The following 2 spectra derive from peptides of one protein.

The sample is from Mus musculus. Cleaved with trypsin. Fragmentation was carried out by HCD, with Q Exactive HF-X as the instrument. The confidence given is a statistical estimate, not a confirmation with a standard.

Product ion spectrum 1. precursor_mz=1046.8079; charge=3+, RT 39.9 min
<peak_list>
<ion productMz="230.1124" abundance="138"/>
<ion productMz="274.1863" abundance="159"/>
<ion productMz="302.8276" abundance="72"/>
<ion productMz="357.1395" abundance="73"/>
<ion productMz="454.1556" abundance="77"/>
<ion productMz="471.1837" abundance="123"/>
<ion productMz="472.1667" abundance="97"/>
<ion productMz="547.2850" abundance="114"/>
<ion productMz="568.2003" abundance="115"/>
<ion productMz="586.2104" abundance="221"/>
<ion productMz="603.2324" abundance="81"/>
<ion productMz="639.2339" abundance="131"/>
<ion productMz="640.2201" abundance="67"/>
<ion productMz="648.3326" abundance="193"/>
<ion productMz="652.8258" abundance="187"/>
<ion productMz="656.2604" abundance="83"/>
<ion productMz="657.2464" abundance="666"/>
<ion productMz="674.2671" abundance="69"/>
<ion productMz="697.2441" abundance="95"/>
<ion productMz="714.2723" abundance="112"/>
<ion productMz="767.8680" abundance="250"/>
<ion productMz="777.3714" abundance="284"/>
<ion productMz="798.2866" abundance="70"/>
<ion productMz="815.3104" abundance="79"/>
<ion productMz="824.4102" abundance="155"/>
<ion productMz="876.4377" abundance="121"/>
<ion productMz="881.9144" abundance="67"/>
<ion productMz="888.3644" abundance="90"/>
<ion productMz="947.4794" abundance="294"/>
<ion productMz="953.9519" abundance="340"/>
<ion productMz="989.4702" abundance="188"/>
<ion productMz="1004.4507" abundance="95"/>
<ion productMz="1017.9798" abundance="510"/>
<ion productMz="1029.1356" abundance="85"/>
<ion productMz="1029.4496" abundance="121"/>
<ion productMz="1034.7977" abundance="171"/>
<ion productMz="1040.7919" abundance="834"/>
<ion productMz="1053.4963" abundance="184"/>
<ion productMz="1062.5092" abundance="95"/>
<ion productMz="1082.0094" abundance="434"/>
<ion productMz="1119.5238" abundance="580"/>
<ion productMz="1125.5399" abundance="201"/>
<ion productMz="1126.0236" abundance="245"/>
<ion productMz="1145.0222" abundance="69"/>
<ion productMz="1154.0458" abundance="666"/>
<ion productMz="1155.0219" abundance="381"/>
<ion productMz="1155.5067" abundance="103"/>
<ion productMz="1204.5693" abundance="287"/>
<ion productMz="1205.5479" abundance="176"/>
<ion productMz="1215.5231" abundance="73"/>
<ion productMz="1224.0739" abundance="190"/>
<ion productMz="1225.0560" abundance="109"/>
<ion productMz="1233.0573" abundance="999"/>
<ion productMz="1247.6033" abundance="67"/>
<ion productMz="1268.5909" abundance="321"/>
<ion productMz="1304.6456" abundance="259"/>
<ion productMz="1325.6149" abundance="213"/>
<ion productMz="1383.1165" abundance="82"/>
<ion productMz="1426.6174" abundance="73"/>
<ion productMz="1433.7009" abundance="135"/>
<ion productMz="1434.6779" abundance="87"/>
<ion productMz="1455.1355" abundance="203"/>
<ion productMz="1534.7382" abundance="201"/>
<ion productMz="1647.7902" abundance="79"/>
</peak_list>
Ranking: {"QTGSDNAGTGSGAGAGSDITEGKGDAVETGSEVR": 0.99}
Peak labels:
mz,ion
1233.0573,y27++
1040.7919,precursor-H2O+++
1154.0458,y25++
657.2464,b7-NH3
1119.5238,y11
1017.9798,y21++
1082.0094,y23++
953.9519,y19++
1268.5909,y28++
947.4794,y9
1204.5693,y26++
777.3714,y7
1304.6456,y13
767.8680,y15++
586.2104,b6-NH3
1325.6149,y29++
1455.1355,y32++
1125.5399,y24++
1534.7382,y15
648.3326,y6
1224.0739,y27-H2O++
989.4702,y20++
652.8258,y13++
1053.4963,y22++
274.1863,y2
824.4102,y16++
230.1124,b2
1433.7009,y14
471.1837,b5-H2O
876.4377,y8
547.2850,y5
714.2723,b8-NH3
472.1667,b5-NH3
1062.5092,y10
656.2604,b7-H2O
1383.1165,y30++
603.2324,b6
1647.7902,y16
815.3104,b9-NH3
1426.6174,y31++
357.1395,b4-NH3
674.2671,b7
1145.0222,y25-H2O++
1247.6033,y12
881.9144,y17++

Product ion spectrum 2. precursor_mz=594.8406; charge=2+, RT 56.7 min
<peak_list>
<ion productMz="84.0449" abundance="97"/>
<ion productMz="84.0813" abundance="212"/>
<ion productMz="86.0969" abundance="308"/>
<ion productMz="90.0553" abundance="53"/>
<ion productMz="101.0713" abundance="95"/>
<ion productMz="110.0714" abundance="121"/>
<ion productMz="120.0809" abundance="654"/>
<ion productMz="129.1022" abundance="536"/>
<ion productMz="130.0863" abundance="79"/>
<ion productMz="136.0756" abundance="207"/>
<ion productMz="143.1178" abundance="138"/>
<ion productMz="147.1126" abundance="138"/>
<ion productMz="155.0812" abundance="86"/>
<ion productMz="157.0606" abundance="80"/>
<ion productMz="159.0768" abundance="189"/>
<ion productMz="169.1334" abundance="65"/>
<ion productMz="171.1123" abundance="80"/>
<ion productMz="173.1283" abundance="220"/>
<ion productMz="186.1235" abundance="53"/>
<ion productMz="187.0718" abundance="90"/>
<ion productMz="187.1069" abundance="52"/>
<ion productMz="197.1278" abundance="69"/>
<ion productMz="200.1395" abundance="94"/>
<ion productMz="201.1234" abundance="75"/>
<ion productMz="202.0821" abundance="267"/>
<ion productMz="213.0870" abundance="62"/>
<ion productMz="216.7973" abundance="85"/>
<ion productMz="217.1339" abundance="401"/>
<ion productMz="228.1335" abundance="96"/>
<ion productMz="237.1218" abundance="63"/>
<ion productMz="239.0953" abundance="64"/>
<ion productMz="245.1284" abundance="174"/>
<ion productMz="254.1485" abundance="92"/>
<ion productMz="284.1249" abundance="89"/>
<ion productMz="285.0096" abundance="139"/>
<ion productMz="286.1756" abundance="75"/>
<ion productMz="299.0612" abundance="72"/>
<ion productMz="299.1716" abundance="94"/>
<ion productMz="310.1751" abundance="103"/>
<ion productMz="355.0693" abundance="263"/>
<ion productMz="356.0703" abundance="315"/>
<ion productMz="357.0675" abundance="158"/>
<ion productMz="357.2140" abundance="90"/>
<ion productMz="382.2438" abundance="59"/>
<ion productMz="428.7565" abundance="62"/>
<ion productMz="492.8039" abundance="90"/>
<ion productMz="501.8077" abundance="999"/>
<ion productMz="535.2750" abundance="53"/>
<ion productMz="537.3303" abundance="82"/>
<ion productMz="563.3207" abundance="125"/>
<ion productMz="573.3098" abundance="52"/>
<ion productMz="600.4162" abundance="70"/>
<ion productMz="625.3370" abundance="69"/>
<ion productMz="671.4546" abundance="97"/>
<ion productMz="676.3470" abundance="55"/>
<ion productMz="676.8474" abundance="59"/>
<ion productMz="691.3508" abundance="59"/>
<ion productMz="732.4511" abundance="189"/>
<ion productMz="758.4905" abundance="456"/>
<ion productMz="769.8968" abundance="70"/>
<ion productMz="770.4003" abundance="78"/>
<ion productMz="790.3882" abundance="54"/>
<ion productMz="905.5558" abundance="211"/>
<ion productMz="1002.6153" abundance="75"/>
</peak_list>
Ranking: {"DAPFSALRIAK": 0.99}
Peak labels:
mz,ion
501.8077,y9++
120.0809,Imm-F
129.1022,y1-H2O
758.4905,y7
86.0969,Imm-L/I
84.0813,Imm-K-NH3
905.5558,y8
159.0768,a2
147.1126,y1
671.4546,y6
200.1395,y2-H2O
492.8039,y9-H2O++
187.0718,b2
284.1249,b3
537.3303,y10++
130.0863,y1-NH3
201.1234,y2-NH3
1002.6153,y9
600.4162,y5

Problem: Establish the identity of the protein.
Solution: A-kinase anchoring protein 17A (Akap17a, A0AAA9WW07).

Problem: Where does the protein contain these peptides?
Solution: DAPFSALRIAK (63-73), QTGSDNAGTGSGAGAGSDITEGKGDAVETGSEVR (581-614).

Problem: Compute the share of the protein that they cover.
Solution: 6% of the protein: 45 of 717 residues.